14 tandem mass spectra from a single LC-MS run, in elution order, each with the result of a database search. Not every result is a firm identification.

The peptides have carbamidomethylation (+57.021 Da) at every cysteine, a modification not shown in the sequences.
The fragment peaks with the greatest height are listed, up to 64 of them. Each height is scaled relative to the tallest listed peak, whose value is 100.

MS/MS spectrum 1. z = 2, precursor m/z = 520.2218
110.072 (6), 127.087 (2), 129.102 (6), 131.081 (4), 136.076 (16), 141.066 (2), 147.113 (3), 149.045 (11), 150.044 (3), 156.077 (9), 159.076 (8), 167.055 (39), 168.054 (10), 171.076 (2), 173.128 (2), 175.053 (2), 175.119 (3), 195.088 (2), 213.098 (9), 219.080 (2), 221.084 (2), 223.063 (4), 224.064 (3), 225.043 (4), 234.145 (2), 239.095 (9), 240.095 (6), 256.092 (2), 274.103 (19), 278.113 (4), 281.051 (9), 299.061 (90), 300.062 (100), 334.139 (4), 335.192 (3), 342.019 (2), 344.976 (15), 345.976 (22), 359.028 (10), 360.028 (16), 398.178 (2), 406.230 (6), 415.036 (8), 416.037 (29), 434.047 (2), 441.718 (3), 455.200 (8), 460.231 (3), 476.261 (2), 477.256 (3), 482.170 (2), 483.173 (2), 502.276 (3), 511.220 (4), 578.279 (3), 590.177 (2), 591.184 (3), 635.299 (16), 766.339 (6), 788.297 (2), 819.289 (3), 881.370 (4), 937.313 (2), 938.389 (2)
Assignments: 147.11: y1 | 335.19: y3 | 406.23: y4 | 578.28: y6 | 635.30: y7 | 766.34: y8 | 881.37: y9 | 938.39: y10 | 159.08: b2 | 274.10: b3 | 129.10: y1-H2O | 141.07: b2-H2O | 256.09: b3-H2O | 131.08: a2 | 511.22: precursor-H2O++
Possible identities:
* TGDMGGN[Deamidated]ASTK	strong, 90%
Monoisotopic mass: 1038.4288 Da

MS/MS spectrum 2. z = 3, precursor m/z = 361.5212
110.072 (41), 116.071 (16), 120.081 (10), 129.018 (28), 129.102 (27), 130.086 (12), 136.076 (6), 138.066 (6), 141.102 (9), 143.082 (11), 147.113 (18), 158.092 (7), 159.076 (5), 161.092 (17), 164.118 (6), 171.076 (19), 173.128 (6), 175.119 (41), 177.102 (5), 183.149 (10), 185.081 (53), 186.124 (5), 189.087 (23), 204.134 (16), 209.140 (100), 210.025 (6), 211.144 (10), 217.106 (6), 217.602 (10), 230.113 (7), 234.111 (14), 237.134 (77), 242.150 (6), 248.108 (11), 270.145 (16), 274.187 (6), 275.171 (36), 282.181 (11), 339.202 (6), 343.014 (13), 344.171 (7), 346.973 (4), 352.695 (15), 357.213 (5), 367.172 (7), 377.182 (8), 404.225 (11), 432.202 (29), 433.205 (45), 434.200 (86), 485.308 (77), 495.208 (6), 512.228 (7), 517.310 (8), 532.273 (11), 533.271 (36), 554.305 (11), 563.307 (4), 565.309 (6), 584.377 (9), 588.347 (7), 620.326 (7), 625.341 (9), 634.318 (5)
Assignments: 175.12: y1 | 404.23: y3 | 517.31: y4 | 588.35: y5 | 495.21: b4 | 248.11: b4++ | 158.09: y1-NH3 | 110.07: H immonium | 136.08: Y immonium
Possible identities:
* HYGHALQTR	weak, 45%

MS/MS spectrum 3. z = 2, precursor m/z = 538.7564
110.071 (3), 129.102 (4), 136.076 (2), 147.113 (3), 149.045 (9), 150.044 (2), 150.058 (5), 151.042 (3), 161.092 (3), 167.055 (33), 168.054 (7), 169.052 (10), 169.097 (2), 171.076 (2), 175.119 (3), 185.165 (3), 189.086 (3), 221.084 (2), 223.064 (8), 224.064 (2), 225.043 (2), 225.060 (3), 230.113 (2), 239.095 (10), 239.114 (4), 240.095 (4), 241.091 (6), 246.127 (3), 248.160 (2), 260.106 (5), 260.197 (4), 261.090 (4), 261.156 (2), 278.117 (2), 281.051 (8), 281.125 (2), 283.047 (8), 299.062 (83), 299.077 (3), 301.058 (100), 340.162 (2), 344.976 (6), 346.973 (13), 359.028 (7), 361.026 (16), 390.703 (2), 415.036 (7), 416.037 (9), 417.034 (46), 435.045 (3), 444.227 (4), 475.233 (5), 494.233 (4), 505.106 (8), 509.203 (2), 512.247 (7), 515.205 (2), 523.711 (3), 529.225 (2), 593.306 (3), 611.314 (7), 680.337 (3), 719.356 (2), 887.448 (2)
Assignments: 150.06: y1 | 278.12: y2 | 239.11: b2 | 340.16: b3 | 512.25: b5 | 611.31: b6 | 260.11: y2-H2O | 261.09: y2-NH3 | 494.23: b5-H2O | 593.31: b6-H2O | 680.34: b7-H2O | 110.07: H immonium
Possible identities:
* THTTAVSTQM	strong, 90%
Monoisotopic mass: 1075.4968 Da

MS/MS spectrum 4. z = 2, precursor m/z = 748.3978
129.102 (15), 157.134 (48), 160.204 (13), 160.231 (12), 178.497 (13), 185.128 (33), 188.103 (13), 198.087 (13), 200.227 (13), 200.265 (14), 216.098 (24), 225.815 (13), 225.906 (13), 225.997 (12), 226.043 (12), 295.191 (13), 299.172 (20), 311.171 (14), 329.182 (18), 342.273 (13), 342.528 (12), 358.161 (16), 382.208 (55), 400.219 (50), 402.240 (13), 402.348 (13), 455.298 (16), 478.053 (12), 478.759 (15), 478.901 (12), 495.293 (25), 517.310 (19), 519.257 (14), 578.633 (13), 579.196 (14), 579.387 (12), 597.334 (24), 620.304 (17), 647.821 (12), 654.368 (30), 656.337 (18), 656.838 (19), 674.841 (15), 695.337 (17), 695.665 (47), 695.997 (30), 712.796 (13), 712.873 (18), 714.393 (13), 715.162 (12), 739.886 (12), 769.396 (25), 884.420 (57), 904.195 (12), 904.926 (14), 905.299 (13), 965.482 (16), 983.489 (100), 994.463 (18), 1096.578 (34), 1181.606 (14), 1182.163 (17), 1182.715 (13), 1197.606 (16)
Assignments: 517.31: y3 | 654.37: y4 | 769.40: y5 | 884.42: y6 | 983.49: y7 | 1096.58: y8 | 656.34: y10++ | 712.87: y11++ | 185.13: b2 | 299.17: b3 | 400.22: b4 | 129.10: y1-H2O | 965.48: y7-H2O | 647.82: y10-NH3++ | 382.21: b4-H2O | 495.29: b5-H2O | 157.13: a2 | 739.89: precursor-NH3++ | 188.10: int. NT-CO | 198.09: int. NT-H2O | 216.10: int. NT | 311.17: int. LNT-H2O | 329.18: int. LNT | 656.84: y10++ iso1
Possible identities:
* ALNTIVDDHK[GG]QK	strong, 95%
Monoisotopic mass: 1494.7791 Da

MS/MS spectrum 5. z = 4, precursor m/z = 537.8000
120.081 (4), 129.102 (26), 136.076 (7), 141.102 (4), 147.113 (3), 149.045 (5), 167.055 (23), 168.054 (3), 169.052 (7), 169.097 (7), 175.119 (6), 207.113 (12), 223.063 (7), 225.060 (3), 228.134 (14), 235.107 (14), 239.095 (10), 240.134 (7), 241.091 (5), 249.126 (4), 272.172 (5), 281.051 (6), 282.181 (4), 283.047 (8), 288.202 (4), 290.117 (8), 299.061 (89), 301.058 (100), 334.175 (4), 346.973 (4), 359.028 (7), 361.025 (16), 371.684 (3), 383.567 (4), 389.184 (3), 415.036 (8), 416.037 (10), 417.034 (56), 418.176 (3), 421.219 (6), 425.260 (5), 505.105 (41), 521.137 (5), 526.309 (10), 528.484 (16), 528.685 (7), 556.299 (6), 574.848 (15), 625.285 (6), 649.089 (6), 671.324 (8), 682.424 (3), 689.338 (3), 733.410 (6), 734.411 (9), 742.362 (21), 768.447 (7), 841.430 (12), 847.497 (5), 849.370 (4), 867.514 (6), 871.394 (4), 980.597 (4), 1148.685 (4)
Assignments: 175.12: y1 | 288.20: y2 | 425.26: y3 | 526.31: y4 | 768.45: y5 | 867.51: y6 | 980.60: y7 | 1148.69: y9 | 574.85: y9++ | 383.57: y9+++ | 418.18: b3 | 742.36: b6 | 371.68: b6++ | 871.39: b7 | 240.13: b2-H2O
Possible identities:
* KECPLNEKPAIVK[GG]THLR picked at isotope +1	strong, 90%
Monoisotopic mass: 2146.1681 Da

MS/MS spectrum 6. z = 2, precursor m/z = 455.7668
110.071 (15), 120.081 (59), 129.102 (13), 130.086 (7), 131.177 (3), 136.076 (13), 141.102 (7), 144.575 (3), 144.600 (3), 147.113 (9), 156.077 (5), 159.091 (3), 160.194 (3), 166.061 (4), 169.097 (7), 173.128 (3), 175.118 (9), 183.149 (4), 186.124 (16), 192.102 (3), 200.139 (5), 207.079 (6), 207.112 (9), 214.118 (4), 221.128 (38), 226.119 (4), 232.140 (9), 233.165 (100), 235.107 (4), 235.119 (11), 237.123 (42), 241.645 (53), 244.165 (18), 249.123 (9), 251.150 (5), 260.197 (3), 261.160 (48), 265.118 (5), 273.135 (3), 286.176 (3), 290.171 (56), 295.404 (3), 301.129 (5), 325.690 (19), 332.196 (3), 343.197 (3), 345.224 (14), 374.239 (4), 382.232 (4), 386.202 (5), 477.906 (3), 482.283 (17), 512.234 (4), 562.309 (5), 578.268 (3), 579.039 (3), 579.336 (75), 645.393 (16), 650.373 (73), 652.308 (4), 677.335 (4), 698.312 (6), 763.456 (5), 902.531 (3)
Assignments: 175.12: y1 | 232.14: y2 | 345.22: y3 | 482.28: y4 | 241.65: y4++ | 579.34: y5 | 290.17: y5++ | 650.37: y6 | 325.69: y6++ | 763.46: y7 | 382.23: y7++ | 261.16: b2 | 332.20: b3 | 562.31: y5-NH3 | 233.17: a2 | 141.10: int. AP-CO | 169.10: int. AP | 235.12: int. PH | 251.15: int. HI | 110.07: H immonium | 120.08: F immonium
Possible identities:
* FIAPHIGR	very strong, 99%
Monoisotopic mass: 909.5185 Da

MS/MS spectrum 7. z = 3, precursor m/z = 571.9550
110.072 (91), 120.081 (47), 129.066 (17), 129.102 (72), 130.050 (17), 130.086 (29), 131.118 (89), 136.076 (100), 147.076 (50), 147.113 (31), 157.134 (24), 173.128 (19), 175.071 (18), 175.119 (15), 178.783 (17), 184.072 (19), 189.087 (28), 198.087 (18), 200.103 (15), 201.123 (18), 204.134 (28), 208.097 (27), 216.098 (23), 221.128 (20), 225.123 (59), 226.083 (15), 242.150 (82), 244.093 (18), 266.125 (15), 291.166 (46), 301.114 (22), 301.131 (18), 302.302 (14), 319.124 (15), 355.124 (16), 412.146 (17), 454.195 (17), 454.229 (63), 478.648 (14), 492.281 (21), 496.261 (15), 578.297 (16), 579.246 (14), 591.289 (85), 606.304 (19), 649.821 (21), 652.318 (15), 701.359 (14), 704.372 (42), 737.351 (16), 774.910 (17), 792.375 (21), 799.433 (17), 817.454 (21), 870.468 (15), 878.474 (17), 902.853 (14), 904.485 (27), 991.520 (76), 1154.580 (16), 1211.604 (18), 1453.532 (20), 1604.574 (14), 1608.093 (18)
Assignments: 147.11: y1 | 204.13: y2 | 291.17: y3 | 454.23: y4 | 591.29: y5 | 704.37: y6 | 817.45: y7 | 904.49: y8 | 991.52: y9 | 496.26: y9++ | 1154.58: y10 | 1211.60: y11 | 606.30: y11++ | 649.82: y12++ | 242.15: b2 | 129.10: y1-H2O | 130.09: y1-NH3 | 792.38: y15-NH3++ | 225.12: b2-NH3 | 147.08: int. SS-CO | 173.13: int. SL-CO | 175.07: int. SS | 198.09: int. QS-H2O | 201.12: int. SL | 216.10: int. QS | 301.13: int. HY | 319.12: int. SSSG | 110.07: H immonium | 136.08: Y immonium
Possible identities:
* IQSSSGYSSLIHYSGK	very strong, 99%
Monoisotopic mass: 1712.8370 Da

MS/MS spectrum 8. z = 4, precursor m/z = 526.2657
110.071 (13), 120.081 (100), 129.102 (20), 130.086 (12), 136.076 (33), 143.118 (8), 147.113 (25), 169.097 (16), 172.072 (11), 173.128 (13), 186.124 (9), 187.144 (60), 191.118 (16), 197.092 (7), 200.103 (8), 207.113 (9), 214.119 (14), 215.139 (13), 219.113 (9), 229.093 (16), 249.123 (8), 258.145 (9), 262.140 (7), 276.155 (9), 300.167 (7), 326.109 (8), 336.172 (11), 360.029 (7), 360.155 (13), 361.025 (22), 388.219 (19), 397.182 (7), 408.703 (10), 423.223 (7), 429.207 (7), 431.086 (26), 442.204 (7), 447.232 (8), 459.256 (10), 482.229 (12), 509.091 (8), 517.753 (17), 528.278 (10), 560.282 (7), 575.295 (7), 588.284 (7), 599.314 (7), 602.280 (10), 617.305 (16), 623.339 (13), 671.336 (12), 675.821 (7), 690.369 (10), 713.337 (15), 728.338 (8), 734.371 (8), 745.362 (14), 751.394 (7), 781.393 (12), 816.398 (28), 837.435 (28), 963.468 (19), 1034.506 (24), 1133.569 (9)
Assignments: 147.11: y1 | 276.16: y2 | 423.22: y3 | 560.28: y4 | 617.31: y5 | 745.36: y6 | 249.12: y6+++ | 816.40: y7 | 408.70: y7++ | 963.47: y8 | 1034.51: y9 | 517.75: y9++ | 1133.57: y10 | 781.39: y13++ | 214.12: b2 | 442.20: b5 | 129.10: y1-H2O | 130.09: y1-NH3 | 258.15: y2-H2O | 728.34: y6-NH3 | 197.09: b2-NH3 | 734.37: b14-H2O++ | 186.12: a2 | 172.07: int. NG | 191.12: int. AF-CO | 200.10: int. AQ | 219.11: int. AF | 229.09: int. NGG | 429.21: int. ADK[GG] | 528.28: int. VADK[GG] | 110.07: H immonium | 120.08: F immonium
Possible identities:
* VNGGNVADK[GG]VAFAQGHFEK	very strong, 99%
Monoisotopic mass: 2101.0341 Da

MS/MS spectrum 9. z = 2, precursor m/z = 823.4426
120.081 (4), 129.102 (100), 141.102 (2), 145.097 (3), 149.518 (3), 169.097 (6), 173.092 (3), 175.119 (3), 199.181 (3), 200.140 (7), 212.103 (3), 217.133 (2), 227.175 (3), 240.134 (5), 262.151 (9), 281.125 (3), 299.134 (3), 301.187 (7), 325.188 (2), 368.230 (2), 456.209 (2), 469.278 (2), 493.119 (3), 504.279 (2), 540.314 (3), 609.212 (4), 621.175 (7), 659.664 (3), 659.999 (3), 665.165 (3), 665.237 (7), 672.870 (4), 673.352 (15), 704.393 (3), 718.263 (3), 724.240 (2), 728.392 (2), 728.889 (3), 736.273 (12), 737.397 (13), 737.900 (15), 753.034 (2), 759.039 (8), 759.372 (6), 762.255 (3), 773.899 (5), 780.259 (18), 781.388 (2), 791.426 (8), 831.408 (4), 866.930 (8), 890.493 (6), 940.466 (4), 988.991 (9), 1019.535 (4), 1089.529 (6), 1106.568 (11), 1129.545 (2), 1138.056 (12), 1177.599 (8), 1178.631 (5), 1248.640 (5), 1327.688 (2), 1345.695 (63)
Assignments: 175.12: y1 | 262.15: y2 | 504.28: y4 | 704.39: y6 | 791.43: y7 | 890.49: y8 | 1019.54: y9 | 1106.57: y10 | 1177.60: y11 | 1248.64: y12 | 1345.70: y13 | 673.35: y13++ | 737.40: y14++ | 173.09: b2 | 301.19: b3 | 469.28: b5 | 540.31: b6 | 1327.69: y13-H2O | 728.39: y14-H2O++ | 728.89: y14-NH3++ | 145.10: a2 | 240.13: int. PAA | 368.23: int. AKPA | 456.21: int. PAASE | 737.90: y14++ iso1
Possible identities:
* TAKPAASEVSSILESR	very strong, 99%
Monoisotopic mass: 1644.8683 Da

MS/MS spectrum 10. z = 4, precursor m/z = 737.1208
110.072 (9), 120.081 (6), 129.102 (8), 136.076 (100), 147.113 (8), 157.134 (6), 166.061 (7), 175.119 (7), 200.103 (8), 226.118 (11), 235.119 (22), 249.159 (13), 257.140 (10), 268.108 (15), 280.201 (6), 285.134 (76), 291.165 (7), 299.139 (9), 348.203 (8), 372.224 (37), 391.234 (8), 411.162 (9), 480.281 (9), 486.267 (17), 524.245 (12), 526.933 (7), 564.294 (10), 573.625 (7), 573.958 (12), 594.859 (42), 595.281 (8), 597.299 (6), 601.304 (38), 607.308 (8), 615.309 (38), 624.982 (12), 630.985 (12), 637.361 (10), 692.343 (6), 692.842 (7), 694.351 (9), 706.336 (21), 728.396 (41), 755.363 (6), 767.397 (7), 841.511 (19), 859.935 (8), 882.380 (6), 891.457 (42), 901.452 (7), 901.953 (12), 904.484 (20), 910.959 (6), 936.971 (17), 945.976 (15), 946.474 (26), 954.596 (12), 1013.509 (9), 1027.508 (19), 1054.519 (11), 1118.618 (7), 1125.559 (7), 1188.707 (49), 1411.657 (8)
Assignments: 147.11: y1 | 372.22: y3 | 486.27: y4 | 615.31: y5 | 728.40: y6 | 891.46: y7 | 1054.52: y8 | 1125.56: y9 | 767.40: y13++ | 411.16: b4 | 524.25: b5 | 595.28: b6 | 694.35: b7 | 706.34: b13++ | 859.94: b16++ | 573.63: b16+++ | 607.31: b17+++ | 945.98: b18++ | 630.99: b18+++ | 1027.51: b19++ | 129.10: y1-H2O | 597.30: y5-H2O | 901.45: b17-H2O++ | 936.97: b18-H2O++ | 226.12: int. PQ | 235.12: int. HP | 480.28: int. PPITA | 110.07: H immonium | 136.08: Y immonium | 573.96: b16+++ iso1 | 901.95: b17-H2O++ iso1 | 946.47: b18++ iso1
Possible identities:
* GDTHLAVEQVSHHPPITAYYIENPQK picked at isotope +1	very strong, 99%
Monoisotopic mass: 2943.4515 Da

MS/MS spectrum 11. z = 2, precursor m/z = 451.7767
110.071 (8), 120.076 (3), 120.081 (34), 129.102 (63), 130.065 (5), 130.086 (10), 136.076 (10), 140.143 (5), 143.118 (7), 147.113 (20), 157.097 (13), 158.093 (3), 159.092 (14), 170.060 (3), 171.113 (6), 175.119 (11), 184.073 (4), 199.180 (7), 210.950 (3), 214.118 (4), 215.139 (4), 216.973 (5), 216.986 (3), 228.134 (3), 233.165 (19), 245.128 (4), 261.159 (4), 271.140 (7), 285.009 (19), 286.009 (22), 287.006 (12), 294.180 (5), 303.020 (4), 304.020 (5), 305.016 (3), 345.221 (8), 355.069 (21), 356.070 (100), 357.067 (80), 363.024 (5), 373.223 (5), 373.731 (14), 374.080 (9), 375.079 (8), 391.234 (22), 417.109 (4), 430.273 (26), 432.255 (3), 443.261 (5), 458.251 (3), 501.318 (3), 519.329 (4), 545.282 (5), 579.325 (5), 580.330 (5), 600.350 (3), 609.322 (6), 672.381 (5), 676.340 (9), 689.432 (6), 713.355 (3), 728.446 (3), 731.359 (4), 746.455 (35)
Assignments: 147.11: y1 | 294.18: y2 | 391.23: y3 | 519.33: y4 | 689.43: y6 | 345.22: y6++ | 746.46: y7 | 373.73: y7++ | 157.10: b1 | 214.12: b2 | 271.14: b3 | 130.09: y1-NH3 | 373.22: y3-H2O | 501.32: y4-H2O | 129.10: a1 | 443.26: precursor-NH3++ | 228.13: int. GGL | 120.08: F immonium
Possible identities:
* [Carbamyl]-LGGLKPFK	strong, 85%
Monoisotopic mass: 901.5385 Da

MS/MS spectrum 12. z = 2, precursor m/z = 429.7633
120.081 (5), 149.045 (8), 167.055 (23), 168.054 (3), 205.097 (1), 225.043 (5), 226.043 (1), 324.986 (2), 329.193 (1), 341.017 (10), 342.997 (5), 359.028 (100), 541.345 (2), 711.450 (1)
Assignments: 329.19: y3 | 541.35: y5 | 711.45: y7 | 205.10: b2 | 120.08: F immonium
Possible identities:
* FGLLVGPR	strong, 90%
Monoisotopic mass: 857.5123 Da

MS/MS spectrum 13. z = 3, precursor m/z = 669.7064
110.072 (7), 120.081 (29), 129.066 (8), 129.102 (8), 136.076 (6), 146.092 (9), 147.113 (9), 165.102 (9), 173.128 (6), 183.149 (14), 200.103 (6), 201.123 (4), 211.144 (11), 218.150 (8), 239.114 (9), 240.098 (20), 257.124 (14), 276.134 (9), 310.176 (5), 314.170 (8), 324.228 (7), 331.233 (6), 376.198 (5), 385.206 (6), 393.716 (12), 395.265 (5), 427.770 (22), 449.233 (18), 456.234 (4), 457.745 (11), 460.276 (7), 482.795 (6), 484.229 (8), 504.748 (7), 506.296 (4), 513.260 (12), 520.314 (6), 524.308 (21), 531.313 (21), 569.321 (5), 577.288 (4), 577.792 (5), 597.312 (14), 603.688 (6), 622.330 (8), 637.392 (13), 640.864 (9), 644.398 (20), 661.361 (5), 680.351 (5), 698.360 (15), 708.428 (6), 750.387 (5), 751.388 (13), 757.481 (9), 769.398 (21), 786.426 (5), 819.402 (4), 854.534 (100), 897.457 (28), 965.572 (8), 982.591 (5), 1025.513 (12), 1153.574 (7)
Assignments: 147.11: y1 | 218.15: y2 | 331.23: y3 | 460.28: y4 | 531.31: y5 | 644.40: y6 | 757.48: y7 | 854.53: y8 | 427.77: y8++ | 982.59: y9 | 276.13: b2 | 484.23: b4 | 597.31: b5 | 698.36: b6 | 769.40: b7 | 385.21: b7++ | 897.46: b8 | 449.23: b8++ | 1025.51: b9 | 513.26: b9++ | 1153.57: b10 | 577.29: b10++ | 129.10: y1-H2O | 201.12: y2-NH3 | 965.57: y9-NH3 | 482.80: y9-H2O++ | 680.35: b6-H2O | 751.39: b7-H2O | 376.20: b7-H2O++ | 504.75: b9-NH3++ | 456.23: a4 | 569.32: a5 | 183.15: int. PL-CO | 200.10: int. QA | 211.14: int. PL | 257.12: int. QQ | 314.17: int. LAE | 324.23: int. PLL | 395.27: int. PLLA | 524.31: int. PLLAE | 637.39: int. PLLAEI | 110.07: H immonium | 120.08: F immonium | 577.79: b10++ iso1
Possible identities:
* FQAHLTAQQQPLLAEIAK	very strong, 99%
Monoisotopic mass: 2006.0949 Da

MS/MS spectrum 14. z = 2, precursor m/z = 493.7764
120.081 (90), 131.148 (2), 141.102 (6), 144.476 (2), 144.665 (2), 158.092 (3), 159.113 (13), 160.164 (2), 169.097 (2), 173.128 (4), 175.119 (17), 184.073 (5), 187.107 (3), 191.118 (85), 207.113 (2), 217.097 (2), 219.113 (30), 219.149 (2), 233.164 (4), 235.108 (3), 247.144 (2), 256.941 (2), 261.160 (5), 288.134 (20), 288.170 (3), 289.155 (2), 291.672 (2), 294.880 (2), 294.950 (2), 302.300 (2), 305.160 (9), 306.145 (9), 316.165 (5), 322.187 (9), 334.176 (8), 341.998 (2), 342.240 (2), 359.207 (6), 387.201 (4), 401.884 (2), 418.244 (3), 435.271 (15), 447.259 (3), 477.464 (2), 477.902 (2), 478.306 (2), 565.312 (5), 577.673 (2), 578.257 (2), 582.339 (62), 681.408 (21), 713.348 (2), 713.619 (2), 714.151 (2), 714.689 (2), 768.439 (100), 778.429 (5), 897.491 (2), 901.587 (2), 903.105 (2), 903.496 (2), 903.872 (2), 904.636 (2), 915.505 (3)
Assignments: 175.12: y1 | 322.19: y2 | 435.27: y3 | 582.34: y4 | 291.67: y4++ | 681.41: y5 | 768.44: y6 | 915.51: y7 | 219.11: b2 | 306.15: b3 | 158.09: y1-NH3 | 305.16: y2-NH3 | 418.24: y3-NH3 | 565.31: y4-NH3 | 897.49: y7-H2O | 288.13: b3-H2O | 387.20: b4-H2O | 191.12: a2 | 159.11: int. SV-CO | 169.10: int. SV-H2O | 187.11: int. SV | 207.11: int. FS-CO | 217.10: int. FS-H2O | 219.15: int. VF-CO | 233.16: int. FL-CO | 235.11: int. FS | 247.14: int. VF | 261.16: int. FL | 316.17: int. FSV-H2O | 334.18: int. FSV | 447.26: int. SVFL | 120.08: F immonium
Possible identities:
* AFSVFLFR	very strong, 99%
Monoisotopic mass: 985.5385 Da

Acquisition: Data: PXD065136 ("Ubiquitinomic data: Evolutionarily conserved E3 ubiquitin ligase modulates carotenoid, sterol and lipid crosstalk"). organism=Phaffia rhodozyma. Experimental condition: strain: CBS 6938; genotype: wild type; material: cells; time: 12 h culture; extract: K-ε-GG ubiquitin remnant peptide enrichment. The digesting enzyme was trypsin. Instrument used: Q Exactive HF-X. Fragmentation used: HCD.